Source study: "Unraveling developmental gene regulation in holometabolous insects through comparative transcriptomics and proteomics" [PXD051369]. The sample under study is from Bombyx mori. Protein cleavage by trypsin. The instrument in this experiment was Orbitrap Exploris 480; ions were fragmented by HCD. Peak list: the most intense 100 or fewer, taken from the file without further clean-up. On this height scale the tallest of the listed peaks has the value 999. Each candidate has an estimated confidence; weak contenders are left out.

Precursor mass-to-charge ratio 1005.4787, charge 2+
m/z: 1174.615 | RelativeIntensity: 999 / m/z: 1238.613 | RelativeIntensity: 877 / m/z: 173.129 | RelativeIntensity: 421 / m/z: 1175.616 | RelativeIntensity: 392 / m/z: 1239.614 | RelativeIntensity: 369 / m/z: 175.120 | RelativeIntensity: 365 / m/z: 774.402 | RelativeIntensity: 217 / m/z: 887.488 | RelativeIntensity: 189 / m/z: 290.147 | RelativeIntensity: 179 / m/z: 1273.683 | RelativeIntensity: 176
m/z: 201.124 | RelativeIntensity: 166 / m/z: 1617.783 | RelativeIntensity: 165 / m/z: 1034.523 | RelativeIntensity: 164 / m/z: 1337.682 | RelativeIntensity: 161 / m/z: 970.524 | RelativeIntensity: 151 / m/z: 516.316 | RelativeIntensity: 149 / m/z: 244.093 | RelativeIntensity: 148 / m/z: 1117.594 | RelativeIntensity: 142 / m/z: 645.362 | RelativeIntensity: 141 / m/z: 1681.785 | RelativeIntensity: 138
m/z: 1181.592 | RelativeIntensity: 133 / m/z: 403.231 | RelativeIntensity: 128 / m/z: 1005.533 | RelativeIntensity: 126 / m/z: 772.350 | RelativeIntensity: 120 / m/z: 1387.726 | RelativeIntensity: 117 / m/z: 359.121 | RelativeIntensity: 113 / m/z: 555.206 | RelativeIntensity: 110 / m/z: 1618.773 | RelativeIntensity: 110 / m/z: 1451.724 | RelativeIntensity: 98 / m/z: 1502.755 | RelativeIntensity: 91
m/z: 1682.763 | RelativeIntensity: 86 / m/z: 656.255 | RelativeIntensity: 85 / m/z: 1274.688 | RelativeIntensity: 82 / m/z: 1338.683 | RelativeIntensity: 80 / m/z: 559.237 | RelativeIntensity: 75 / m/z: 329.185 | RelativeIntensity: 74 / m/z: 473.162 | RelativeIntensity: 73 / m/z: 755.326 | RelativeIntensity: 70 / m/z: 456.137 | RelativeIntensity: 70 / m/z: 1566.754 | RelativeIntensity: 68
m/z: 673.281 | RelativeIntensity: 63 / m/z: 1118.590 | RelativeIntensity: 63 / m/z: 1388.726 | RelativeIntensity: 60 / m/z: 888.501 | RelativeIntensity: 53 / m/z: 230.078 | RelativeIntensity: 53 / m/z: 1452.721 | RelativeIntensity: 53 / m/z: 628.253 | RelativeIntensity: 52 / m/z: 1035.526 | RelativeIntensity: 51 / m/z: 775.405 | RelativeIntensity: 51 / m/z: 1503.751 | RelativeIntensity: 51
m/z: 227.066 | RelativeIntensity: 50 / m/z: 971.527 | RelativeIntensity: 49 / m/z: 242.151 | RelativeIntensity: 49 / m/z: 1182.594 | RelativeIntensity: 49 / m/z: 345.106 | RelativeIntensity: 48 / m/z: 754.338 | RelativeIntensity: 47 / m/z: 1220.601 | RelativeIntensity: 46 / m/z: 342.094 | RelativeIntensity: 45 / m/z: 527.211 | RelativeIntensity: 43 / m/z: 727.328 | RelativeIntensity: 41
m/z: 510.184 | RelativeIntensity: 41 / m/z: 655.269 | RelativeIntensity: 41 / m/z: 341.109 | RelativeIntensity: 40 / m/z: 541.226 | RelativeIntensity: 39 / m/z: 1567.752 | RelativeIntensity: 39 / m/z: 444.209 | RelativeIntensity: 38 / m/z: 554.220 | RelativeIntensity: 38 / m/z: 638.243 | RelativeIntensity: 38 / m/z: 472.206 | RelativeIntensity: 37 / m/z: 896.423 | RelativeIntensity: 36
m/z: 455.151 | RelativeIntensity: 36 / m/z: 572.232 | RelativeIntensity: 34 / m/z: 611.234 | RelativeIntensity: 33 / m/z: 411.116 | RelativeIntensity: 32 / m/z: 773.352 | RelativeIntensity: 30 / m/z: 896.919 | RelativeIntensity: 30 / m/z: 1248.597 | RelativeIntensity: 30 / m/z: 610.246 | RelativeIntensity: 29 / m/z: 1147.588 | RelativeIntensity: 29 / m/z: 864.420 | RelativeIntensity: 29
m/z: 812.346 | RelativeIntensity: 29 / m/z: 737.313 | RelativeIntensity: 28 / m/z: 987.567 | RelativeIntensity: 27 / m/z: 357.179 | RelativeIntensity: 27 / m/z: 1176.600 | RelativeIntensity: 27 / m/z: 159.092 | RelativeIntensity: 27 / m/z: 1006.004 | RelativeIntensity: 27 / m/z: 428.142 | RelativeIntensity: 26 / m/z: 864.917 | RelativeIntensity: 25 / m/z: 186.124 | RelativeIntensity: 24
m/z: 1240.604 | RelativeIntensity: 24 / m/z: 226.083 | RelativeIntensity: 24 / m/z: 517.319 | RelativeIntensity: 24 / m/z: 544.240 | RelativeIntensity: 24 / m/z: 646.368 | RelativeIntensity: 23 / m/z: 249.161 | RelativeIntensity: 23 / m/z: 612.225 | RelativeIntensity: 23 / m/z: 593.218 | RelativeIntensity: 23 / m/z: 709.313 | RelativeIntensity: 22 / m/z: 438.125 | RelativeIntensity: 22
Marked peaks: y10-CH4SO at 1174.615, y10 at 1238.613, a2 at 173.129, y10-CH4SO isotope at 1175.616, y10 isotope at 1239.614, y1 at 175.120, y6 at 774.402, y7 at 887.488, y2 at 290.147, y11-CH4SO at 1273.683, b2 at 201.124, y14-CH4SO at 1617.783, y8 at 1034.523, y11 at 1337.682, y8-CH4SO at 970.524, y4 at 516.316, int. QD at 244.093, y9-CH4SO at 1117.594, y5 at 645.362, y14 at 1681.785, y9 at 1181.592, y3 at 403.231, b7 at 772.350, y12-CH4SO at 1387.726, int. QDD at 359.121, y14-CH4SO isotope at 1618.773, y12 at 1451.724, y13-CH4SO at 1502.755, b6-NH3 at 656.255, y11-CH4SO isotope at 1274.688, y11 isotope at 1338.683, b5 at 559.237, b3 at 329.185, int. QDDN at 473.162, b7-NH3 at 755.326, y13 at 1566.754, b6 at 673.281, y9-CH4SO isotope at 1118.590, y12-CH4SO isotope at 1388.726, int. DN at 230.078, y12 isotope at 1452.721, y8 isotope at 1035.526, y6 isotope at 775.405, y13-CH4SO isotope at 1503.751, y8-CH4SO isotope at 971.527, int. LQ at 242.151, y9 isotope at 1182.594, int. DDN at 345.106, b7-H2O at 754.338, y10-H2O at 1220.601, b6-H2O at 655.269, b5-H2O at 541.226, y13 isotope at 1567.752, b4 at 444.209, int. LQDD at 472.206, y15-H2O++ at 896.423, b7 isotope at 773.352, y15-H2O++ isotope at 896.919, b8-NH3 at 812.346, int. LQD at 357.179, y4 isotope at 517.319, y5 isotope at 646.368
Call: SLQDDNVGFM[Oxidation]IEELIDR
Confidence: confident
Also possible: none close
Chemical formula: C85H136N22O32S
Precursor error: +0.8 ppm
Share of listed intensity explained: 85%
Backbone bonds with an ion: 15 of 16
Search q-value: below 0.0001